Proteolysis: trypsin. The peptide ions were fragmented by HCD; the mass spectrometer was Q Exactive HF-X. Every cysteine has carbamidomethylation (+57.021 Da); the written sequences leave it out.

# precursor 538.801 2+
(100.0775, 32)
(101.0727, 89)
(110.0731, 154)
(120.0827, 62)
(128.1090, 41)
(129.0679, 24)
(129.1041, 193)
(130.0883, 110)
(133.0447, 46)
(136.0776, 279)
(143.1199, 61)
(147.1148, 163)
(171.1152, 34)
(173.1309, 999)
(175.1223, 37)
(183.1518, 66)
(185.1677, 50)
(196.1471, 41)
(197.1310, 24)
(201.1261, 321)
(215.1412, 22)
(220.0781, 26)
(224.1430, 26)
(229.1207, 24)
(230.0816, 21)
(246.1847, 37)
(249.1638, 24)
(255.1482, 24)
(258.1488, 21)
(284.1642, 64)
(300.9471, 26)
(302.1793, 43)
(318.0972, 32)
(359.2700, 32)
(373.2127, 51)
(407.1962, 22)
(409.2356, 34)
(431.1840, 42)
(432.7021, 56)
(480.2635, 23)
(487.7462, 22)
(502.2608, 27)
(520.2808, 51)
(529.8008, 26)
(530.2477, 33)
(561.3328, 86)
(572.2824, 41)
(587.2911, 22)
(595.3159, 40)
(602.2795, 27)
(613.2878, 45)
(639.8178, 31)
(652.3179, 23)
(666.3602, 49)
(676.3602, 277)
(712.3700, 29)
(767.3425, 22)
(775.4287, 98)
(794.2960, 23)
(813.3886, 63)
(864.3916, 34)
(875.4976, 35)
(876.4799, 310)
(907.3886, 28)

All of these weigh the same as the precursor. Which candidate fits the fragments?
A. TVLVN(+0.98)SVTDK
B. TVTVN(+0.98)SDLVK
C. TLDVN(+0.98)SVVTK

B (TVTVN(+0.98)SDLVK). Match counts for b and y ions: 3 for A, 8 for B and 2 for C.

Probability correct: 99%
What each peak is: 129.1041 [y1-18], 130.0883 [y1-17], 147.1148 [y1], 173.1309 [a2], 201.1261 [b2], 229.1207 [int. DL], 246.1847 [y2], 284.1642 [b3-18], 318.0972 [int. N(+0.98)SD], 359.2700 [y3], 431.1840 [int. N(+0.98)SDL], 529.8008 [precursor-18^2+], 561.3328 [y5], 676.3602 [y6], 775.4287 [y7], 876.4799 [y8]